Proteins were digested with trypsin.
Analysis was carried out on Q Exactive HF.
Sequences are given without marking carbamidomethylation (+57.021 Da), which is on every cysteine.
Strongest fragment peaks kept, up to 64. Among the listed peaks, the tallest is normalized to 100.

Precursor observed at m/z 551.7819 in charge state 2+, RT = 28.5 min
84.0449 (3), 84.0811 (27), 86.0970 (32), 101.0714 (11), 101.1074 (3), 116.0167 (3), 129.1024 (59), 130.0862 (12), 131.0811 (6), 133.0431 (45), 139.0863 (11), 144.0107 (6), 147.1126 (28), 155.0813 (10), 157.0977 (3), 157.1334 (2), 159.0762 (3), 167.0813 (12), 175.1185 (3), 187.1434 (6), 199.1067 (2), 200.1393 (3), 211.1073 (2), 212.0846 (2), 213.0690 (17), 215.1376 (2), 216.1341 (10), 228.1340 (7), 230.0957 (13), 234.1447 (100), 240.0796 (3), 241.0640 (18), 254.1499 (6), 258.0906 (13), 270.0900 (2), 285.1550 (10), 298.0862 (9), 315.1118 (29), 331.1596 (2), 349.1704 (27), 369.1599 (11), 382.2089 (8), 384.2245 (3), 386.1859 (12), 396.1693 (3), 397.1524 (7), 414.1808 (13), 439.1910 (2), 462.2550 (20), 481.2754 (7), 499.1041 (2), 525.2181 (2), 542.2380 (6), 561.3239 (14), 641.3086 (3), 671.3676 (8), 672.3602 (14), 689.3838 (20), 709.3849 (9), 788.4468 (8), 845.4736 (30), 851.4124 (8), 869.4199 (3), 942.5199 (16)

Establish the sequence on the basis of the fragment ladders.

The neutral mass of the precursor (m/z 551.7819, 2+) is 1101.549 Da.

y series | from C-terminus | start H2O + H+ (19.018):
y1 147.1126: +128.0948 = K
y2 234.1447: +87.0321 = S
y3 349.1704: +115.0257 = D
y4 462.2550: +113.0846 = L/I
y5 561.3239: +99.0689 = V
y6 689.3838: +128.0599 = Q
y7 788.4468: +99.0630 = V
y8 845.4736: +57.0268 = G
y9 942.5199: +97.0463 = P
What is left from the last y ion to MH+: 160.04 = C(+57.02)

Series: b; read from: N-terminus; start: a proton (1.007):
b2 258.0906: +257.0833 = possibly C(+57.02) + P, or E + Q (order not shown)
b3 315.1118: +57.0212 = G
b4 414.1808: +99.0690 = V
b5 542.2380: +128.0572 = Q
b6 641.3086: +99.0706 = V
b8 869.4199: +228.1113 = possibly D + L/I, or E + V, or M + P (order not shown)
Last b -> MH+ - H2O (whole peptide): 215.13 = possibly K + S (order not shown)

Match: CPGVQVLDSK, calculated mass 1101.549 Da. These steps cannot tell L from I.

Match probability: 99%
Assignments:
y_2 234.14
y_1-H2O 129.10
a_1 133.04
imm. L/I 86.10
y_8 845.47
b_3 315.11
y_1 147.11
imm. K-NH3 84.08
y_3 349.17
y_6 689.38
y_4 462.26
y_9 942.52
y_5 561.32
y_6-NH3 672.36
b_2 258.09
b_4 414.18
a_2 230.10
a_4 386.19
y_1-NH3 130.09
imm. Q 101.07
y_2-H2O 216.13
internal GVQ 285.16
internal PG 155.08
internal PGVQ 382.21
y_7 788.45
y_6-H2O 671.37
b_8-H2O 851.41
internal VQ 228.13
internal PGVQV 481.28
b_5 542.24
internal PGV 254.15
b_8 869.42
b_2-H2O 240.08
imm. K 101.11
internal GVQV 384.22
b_4-H2O 396.17
imm. Q-NH3 84.04
internal VQ-CO 200.14
b_6 641.31
internal GV 157.10
b_5-NH3 525.22
y_3-H2O 331.16